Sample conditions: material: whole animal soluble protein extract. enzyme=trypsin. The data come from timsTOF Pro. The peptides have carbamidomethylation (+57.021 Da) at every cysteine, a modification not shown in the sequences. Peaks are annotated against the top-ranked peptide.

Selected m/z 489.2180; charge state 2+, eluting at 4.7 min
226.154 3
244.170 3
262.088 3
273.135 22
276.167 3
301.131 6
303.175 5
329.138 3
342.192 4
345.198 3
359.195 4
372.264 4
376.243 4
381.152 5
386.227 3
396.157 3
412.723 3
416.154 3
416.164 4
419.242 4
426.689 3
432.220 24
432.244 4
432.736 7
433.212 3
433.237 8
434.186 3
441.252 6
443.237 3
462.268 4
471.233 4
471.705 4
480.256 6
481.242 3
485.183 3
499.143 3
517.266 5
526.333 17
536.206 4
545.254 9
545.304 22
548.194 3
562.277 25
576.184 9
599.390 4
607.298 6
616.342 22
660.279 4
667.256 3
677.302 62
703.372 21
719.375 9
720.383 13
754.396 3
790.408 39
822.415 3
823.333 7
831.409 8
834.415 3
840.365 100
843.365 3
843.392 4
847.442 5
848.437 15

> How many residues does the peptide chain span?
7 residues in total.

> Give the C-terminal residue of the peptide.
Arginine (R).

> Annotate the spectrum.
{"562.277": "y4", "677.302": "y5 +D", "840.365": "y6 +Y", "301.131": "b2 +HY", "416.154": "b3 +D", "576.184": "b4 +C", "545.254": "y4-NH3", "660.279": "y5-NH3", "823.333": "y6-NH3", "273.135": "a2", "548.194": "a4"}

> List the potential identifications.
HYDCLNR
Conf.: high, 90%

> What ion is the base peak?
Ion: y6. m/z: 840.365. Corresponds to the last 6 residues (YDCLNR), charge 1+.

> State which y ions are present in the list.
y4, y5 and y6.

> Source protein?
AP-3 complex subunit beta C-terminal domain-containing protein (VCS650_LOCUS8378, A0A813YFD2, Adineta steineri), residues 876 to 882; it is shared, with other genes numbering 1.